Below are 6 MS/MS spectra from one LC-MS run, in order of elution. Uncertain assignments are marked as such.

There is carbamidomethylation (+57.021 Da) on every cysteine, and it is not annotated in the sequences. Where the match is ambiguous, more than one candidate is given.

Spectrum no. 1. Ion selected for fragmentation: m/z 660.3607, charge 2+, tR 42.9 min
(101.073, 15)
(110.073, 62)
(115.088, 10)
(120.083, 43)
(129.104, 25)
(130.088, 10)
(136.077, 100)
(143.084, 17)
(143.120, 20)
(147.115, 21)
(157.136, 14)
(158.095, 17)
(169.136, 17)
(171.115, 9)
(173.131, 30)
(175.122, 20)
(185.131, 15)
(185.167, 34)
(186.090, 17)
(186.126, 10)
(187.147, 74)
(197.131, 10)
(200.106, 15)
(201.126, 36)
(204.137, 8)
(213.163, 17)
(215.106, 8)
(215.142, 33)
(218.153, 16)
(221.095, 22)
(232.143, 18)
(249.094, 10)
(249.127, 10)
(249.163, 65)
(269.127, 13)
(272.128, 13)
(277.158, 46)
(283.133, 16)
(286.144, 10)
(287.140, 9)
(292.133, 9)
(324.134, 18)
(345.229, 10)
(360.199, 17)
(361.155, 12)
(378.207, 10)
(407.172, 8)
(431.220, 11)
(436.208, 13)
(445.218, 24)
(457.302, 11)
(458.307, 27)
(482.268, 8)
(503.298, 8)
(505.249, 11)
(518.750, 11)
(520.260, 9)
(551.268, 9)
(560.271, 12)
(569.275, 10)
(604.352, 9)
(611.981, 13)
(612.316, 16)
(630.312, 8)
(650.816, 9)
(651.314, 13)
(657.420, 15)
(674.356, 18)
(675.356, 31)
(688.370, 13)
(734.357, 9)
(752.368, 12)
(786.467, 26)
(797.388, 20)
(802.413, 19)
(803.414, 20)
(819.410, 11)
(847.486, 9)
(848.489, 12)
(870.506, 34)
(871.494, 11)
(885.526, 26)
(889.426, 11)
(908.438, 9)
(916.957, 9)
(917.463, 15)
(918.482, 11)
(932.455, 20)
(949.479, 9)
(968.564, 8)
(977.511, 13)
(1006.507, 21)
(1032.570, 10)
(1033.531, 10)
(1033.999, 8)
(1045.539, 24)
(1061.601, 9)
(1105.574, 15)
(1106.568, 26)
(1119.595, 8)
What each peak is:
- y1, 147.115
- y7, 674.356
- y9, 802.413
- y10, 949.479
- y11, 1006.507
- y12, 1119.595
- b2, 201.126
- y1-H2O, 129.104
- y1-NH3, 130.088
- y6-NH3, 560.271
- y10-NH3, 932.455
- a2, 173.131
- imm(F), 120.083
- y9 13C, 803.414
Rank 1: TVIGFGAPNAGTSK (85%)
Bonds covered: 6 of 13
Observed mass: 1318.707 Da

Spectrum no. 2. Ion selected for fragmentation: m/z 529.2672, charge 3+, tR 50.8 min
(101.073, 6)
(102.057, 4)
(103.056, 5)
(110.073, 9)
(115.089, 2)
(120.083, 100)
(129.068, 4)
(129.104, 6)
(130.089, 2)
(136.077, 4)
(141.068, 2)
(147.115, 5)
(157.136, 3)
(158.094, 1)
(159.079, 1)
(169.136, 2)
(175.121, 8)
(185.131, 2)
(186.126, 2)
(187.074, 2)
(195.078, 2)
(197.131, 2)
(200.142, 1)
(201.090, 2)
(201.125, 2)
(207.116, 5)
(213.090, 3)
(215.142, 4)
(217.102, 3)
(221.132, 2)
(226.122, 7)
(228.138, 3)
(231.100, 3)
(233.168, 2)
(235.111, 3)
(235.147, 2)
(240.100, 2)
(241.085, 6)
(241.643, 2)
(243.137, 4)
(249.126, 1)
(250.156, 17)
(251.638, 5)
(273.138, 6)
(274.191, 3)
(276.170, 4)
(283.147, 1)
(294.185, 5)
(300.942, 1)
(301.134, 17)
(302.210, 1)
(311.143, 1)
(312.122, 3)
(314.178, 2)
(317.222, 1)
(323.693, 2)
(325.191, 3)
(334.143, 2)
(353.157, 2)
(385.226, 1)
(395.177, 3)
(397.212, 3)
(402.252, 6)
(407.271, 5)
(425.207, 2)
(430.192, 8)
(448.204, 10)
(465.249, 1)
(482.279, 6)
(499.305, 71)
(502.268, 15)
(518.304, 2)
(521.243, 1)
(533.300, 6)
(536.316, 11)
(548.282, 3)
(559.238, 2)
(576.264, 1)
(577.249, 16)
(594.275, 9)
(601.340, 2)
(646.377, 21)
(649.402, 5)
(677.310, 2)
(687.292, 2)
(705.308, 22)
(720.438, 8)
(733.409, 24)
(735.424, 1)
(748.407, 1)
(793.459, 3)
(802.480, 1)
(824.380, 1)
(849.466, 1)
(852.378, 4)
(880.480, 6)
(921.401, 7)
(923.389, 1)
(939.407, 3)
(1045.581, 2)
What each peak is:
- y1, 175.121
- y2, 274.191
- y3, 402.252
- y4, 499.305
- y4^2, 250.156
- y5, 646.377
- y5^2, 323.693
- y6, 733.409
- y7, 880.480
- b2, 301.134
- b3, 448.204
- b4, 577.249
- b5, 705.308
- b5^2, 353.157
- b6, 852.378
- b7, 939.407
- y1-NH3, 158.094
- y3-NH3, 385.226
- y4-NH3, 482.279
- y4-NH3^2, 241.643
- b3-H2O, 430.192
- b4-H2O, 559.238
- b5-H2O, 687.292
- b7-H2O, 921.401
- a2, 273.138
- a5, 677.310
- a6, 824.380
- int(QV-CO), 200.142
- int(FS-CO), 207.116
- int(FS-H2O), 217.102
- int(PQ), 226.122
- int(QV), 228.138
- int(FS), 235.111
- int(YF-CO), 283.147
- int(YF), 311.143
- int(PQV), 325.191
- imm(Q), 101.073
- imm(E), 102.057
- imm(H), 110.073
- imm(F), 120.083
- imm(Y), 136.077
Rank 1: HYFEQFSFPQVR with an M+1 precursor (99%)
Bonds covered: 10 of 11
Protein's organism: Carnobacterium maltaromaticum
Observed mass: 1584.780 Da (M+1 peak)

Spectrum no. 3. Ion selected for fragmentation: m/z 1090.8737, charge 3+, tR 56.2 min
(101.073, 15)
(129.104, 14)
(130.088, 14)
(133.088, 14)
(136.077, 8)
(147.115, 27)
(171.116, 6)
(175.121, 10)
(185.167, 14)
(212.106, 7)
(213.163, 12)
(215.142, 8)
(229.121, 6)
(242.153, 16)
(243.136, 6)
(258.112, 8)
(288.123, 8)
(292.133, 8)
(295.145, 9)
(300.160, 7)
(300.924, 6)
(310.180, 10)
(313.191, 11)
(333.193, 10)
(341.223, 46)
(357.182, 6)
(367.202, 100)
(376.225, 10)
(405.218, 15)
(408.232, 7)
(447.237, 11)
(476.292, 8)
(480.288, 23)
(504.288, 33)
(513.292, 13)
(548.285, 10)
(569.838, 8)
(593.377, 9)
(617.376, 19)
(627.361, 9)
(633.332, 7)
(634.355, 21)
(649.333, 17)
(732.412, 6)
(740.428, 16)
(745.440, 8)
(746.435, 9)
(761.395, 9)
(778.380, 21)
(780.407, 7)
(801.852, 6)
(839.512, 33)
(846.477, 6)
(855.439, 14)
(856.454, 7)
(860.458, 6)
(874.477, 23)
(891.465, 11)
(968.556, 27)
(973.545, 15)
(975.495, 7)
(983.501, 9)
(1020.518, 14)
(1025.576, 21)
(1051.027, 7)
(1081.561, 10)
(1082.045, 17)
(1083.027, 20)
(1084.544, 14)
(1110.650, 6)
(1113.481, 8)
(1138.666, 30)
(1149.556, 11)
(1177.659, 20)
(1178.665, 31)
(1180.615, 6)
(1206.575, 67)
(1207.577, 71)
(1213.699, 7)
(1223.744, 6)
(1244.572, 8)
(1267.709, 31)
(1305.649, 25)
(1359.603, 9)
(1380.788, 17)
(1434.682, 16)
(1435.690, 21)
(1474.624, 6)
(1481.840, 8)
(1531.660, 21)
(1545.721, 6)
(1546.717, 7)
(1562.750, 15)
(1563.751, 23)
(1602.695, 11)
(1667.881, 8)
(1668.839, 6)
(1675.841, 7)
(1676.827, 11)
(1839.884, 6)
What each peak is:
- y1, 147.115
- y2, 310.180
- y3, 367.202
- y4, 480.288
- y5, 593.377
- y7, 855.439
- y8, 983.501
- y9, 1084.544
- y10, 1244.572
- y11, 1359.603
- y12, 1474.624
- y13, 1531.660
- y14, 1602.695
- y14^2, 801.852
- b5, 627.361
- b7, 839.512
- b8, 968.556
- b9, 1025.576
- b9^2, 513.292
- b10, 1138.666
- b10^2, 569.838
- b11, 1267.709
- b11^2, 634.355
- b12, 1380.788
- b13, 1481.840
- y1-H2O, 129.104
- y1-NH3, 130.088
- b9-H2O^2, 504.288
- b13-H2O^2, 732.412
- int(GEA), 258.112
- int(TGE), 288.123
- int(EGI), 300.160
- imm(Q), 101.073
- imm(Y), 136.077
Rank 1: ILRDELVEGIELTGEAGDDCTQDM[Oxidation]LIGYK with an M+1 precursor (99%)
Bonds covered: 21 of 28
Protein's organism: Carnobacterium maltaromaticum
Observed mass: 3269.599 Da (M+1 peak)

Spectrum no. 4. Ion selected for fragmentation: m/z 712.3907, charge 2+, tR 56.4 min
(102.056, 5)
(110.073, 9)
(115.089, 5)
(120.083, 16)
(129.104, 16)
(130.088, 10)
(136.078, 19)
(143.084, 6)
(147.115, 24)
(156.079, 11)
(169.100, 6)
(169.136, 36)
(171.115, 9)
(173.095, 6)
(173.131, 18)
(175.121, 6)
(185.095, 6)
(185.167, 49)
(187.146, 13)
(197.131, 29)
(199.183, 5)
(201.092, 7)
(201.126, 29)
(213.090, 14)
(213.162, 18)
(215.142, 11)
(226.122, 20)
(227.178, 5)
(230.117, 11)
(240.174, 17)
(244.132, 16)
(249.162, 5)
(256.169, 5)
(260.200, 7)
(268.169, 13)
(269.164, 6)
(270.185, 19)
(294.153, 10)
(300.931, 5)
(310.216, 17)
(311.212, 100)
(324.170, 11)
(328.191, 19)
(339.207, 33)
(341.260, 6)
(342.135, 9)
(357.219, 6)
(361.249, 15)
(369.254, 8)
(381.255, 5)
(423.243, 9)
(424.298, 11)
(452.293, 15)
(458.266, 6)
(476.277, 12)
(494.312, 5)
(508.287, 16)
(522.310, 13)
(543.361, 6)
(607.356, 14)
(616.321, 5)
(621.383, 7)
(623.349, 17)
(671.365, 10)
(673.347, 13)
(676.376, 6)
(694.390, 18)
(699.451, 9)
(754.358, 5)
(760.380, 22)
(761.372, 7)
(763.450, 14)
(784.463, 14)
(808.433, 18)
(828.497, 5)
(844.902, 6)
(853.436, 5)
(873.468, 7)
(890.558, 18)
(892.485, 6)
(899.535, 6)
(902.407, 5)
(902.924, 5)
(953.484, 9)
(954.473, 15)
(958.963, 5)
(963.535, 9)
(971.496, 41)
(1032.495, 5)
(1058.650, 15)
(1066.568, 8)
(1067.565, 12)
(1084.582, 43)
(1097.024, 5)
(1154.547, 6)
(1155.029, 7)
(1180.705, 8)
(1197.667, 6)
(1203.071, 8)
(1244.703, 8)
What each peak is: no assignments
Rank 1: unassigned
Observed mass: 1422.767 Da

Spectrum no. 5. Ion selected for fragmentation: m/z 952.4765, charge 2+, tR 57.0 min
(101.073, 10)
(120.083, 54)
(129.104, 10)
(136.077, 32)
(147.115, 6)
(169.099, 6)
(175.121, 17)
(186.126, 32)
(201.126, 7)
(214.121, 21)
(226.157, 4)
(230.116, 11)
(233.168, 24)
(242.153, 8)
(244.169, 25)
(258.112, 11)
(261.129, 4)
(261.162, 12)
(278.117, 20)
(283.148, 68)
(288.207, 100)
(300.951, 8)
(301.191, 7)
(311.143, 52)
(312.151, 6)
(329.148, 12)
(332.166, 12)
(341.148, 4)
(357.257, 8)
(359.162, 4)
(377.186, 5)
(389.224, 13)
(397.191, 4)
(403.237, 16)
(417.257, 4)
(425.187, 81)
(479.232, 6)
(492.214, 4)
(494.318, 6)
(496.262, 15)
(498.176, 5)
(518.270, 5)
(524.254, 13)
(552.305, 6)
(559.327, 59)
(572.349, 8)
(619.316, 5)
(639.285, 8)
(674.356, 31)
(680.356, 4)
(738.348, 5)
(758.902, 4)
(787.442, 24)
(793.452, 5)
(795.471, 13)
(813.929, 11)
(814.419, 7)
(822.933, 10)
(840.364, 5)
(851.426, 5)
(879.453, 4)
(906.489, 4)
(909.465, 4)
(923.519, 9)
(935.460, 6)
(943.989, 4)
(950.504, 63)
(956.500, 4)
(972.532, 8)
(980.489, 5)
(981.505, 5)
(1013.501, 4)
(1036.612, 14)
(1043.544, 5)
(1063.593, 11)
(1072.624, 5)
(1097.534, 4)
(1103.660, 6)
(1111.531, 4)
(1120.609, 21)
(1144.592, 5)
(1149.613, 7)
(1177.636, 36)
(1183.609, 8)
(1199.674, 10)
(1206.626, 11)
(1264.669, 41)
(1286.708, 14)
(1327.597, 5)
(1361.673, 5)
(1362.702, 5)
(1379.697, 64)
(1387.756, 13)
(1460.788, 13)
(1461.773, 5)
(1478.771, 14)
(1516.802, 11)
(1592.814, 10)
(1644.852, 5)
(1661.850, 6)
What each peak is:
- y1, 175.121
- y2, 288.207
- y3, 403.237
- y5, 559.327
- y6, 674.356
- y7, 787.442
- y8, 950.504
- y9, 1063.593
- y10, 1120.609
- y11, 1177.636
- y12, 1264.669
- y13, 1379.697
- y14, 1478.771
- y15, 1592.814
- b2, 311.143
- b3, 425.187
- b4, 524.254
- b5, 639.285
- b8, 840.364
- b12-NH3, 1327.597
- a2, 283.148
- a3, 397.191
- a4, 496.262
- int(NV-CO), 186.126
- int(NV), 214.121
- int(YN), 278.117
- int(NVD), 329.148
- int(VDSG), 359.162
- int(YNV), 377.186
- int(YNVD), 492.214
- imm(F), 120.083
- imm(Y), 136.077
Rank 1: FYNVDSGGIYIDGVDIR with an M+1 precursor (99%)
Bonds covered: 14 of 16
Protein's organism: Carnobacterium maltaromaticum
Observed mass: 1902.938 Da (M+1 peak)

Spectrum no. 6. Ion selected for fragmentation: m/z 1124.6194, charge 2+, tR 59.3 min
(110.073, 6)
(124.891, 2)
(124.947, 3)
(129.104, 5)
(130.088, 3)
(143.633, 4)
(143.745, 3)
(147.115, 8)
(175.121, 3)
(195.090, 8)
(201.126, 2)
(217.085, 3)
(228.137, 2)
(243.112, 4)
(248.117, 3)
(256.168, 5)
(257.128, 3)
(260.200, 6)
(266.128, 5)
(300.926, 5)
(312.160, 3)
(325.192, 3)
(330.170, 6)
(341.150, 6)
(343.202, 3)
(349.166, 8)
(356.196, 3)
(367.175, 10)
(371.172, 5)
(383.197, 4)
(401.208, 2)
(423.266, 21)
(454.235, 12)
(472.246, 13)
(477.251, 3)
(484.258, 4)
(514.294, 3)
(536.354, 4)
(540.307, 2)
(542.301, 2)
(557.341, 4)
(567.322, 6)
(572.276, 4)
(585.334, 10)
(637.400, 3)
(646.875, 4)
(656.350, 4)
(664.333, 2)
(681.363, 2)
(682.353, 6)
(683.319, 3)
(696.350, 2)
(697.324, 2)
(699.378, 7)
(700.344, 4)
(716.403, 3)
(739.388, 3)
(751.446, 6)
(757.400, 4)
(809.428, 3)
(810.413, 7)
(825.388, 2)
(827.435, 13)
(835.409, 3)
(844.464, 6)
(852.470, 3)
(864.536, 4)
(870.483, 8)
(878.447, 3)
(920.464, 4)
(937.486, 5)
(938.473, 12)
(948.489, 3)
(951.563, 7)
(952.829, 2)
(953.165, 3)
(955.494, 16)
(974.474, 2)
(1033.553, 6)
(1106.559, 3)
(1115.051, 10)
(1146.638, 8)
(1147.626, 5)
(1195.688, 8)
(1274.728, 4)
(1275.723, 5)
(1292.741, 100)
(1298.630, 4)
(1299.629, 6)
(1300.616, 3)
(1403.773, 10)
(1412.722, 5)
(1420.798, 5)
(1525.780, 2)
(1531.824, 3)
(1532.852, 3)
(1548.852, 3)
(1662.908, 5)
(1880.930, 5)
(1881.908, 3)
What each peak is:
- y1, 147.115
- y2, 260.200
- y3, 423.266
- y4, 536.354
- y5, 637.400
- y6, 751.446
- y7, 864.536
- y8, 951.563
- y10, 1195.688
- y11, 1292.741
- y11^2, 646.875
- y12, 1420.798
- y13, 1548.852
- y14, 1662.908
- b3, 256.168
- b4, 343.202
- b5, 472.246
- b6, 585.334
- b7, 699.378
- b8, 827.435
- b9, 955.494
- y1-H2O, 129.104
- y1-NH3, 130.088
- y11-H2O, 1274.728
- y11-NH3, 1275.723
- y12-NH3, 1403.773
- y13-NH3, 1531.824
- b4-H2O, 325.192
- b5-H2O, 454.235
- b6-H2O, 567.322
- b7-H2O, 681.363
- b7-NH3, 682.353
- b8-H2O, 809.428
- b8-NH3, 810.413
- b9-H2O, 937.486
- b9-NH3, 938.473
- int(LS), 201.126
- int(SE), 217.085
- int(LN), 228.137
- int(NQ), 243.112
- int(QQ), 257.128
- int(LSE-H2O), 312.160
- int(LSE), 330.170
- int(LNQ), 356.196
- int(NQQ), 371.172
- int(ALSE), 401.208
- int(LNQQ), 484.258
- int(PPFSL), 542.301
- int(PPFSLN), 656.350
Rank 1: AALSELNQQPPFSLNTIYIK with an M+1 precursor (99%)
Bonds covered: 16 of 19
Protein's organism: Carnobacterium maltaromaticum
Observed mass: 2247.224 Da (M+1 peak)

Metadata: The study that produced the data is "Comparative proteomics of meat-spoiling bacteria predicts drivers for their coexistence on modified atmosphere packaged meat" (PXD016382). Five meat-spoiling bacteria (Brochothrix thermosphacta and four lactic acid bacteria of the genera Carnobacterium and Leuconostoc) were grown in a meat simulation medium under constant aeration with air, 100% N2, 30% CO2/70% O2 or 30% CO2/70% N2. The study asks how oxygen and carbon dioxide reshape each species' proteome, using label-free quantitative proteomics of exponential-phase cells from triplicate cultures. Sample details: material: bacterial cells; medium: meat simulation medium; time: exponential growth phase. The protease here was trypsin. Spectra were recorded on Q Exactive HF-X using HCD fragmentation.